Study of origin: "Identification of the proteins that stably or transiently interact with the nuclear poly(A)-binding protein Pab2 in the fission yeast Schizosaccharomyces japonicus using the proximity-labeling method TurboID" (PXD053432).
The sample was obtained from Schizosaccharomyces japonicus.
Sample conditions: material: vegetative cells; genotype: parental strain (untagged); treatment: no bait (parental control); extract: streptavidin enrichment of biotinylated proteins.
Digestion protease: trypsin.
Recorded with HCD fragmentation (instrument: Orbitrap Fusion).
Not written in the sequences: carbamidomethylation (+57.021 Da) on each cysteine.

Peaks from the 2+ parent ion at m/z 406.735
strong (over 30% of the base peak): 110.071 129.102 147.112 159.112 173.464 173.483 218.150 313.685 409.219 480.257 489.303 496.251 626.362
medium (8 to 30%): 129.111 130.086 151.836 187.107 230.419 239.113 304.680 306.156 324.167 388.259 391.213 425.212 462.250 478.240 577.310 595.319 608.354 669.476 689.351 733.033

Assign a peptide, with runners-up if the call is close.
SVHTAVAK
Confidence: 99%

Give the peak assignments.
mz,ion
147.112,y1+
218.150,y2+
388.259,y4+
489.303,y5+
626.362,y6+
313.685,y6++
187.107,b2+
324.167,b3+
425.212,b4+
496.251,b5+
595.319,b6+
129.102,y1-H2O+
130.086,y1-NH3+
608.354,y6-H2O+
304.680,y6-H2O++
306.156,b3-H2O+
478.240,b5-H2O+
577.310,b6-H2O+
159.112,a2+
239.113,int. HT
409.219,int. VHTA
110.071,Imm-H

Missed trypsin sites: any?
None.